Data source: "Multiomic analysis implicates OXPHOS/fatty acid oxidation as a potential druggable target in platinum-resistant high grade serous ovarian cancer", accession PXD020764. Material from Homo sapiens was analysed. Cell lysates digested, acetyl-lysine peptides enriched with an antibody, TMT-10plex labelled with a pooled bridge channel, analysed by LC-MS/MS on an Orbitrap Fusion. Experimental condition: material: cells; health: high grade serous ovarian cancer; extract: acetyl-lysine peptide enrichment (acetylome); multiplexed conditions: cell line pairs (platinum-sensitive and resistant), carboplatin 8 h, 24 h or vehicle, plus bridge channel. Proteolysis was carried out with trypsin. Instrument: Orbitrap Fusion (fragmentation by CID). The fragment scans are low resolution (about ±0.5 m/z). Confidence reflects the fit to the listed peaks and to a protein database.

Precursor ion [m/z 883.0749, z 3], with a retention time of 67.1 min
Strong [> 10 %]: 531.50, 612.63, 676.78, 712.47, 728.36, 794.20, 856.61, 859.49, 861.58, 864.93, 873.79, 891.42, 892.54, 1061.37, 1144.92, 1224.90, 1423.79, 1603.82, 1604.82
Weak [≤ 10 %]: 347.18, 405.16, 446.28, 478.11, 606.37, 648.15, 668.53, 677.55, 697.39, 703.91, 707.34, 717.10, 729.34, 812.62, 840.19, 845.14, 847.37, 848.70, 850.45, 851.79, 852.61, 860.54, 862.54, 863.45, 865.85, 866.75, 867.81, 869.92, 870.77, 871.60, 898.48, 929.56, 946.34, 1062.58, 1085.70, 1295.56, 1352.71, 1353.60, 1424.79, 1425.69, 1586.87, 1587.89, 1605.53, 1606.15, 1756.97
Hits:
* [+229.1629]-GNNNVMSNYEAYK[+42.0106]PSTGAMGDR: 0.99
Mods: a TMT 6/10/11-plex tag on the N-terminus and acetylation on K13
Calculated monoisotopic mass: 2646.2005 Da
Intensity explained: 57%
Bonds covered: 11 of 21
Protein: ATP-dependent RNA helicase DDX42 (DDX42, Q86XP3)
Position in protein: 674-695
Measured neutral mass: 2646.203 Da
Peaks accounted for:
| m/z | ion |
|---|---|
| 891.42 | y9 |
| 712.47 | b11^2+ |
| 892.54 | y9 iso1 |
| 1061.37 | y10 |
| 612.63 | y11^2+ or b9^2+ |
| 859.49 | b6 |
| 728.36 | b5 |
| 676.78 | b10^2+ |
| 531.50 | y10^2+ |
| 1423.79 | b11 |
| 1224.90 | y11 |
| 1586.87 | b12 |
| 869.92 | b13-H2O^2+ |
| 860.54 | b6 iso1 |
| 446.28 | y9^2+ |
| 606.37 | y6 |
| 707.34 | y7 |
| 1756.97 | b13 |
| 1085.70 | b18^2+ |
| 478.11 | y4 |
| 1352.71 | b10 |
| 729.34 | b5 iso1 |
| 1353.60 | b10 iso1 |
| 946.34 | b7 |
| 1295.56 | y12 |
| 929.56 | b7-NH3 |
| 347.18 | y3 |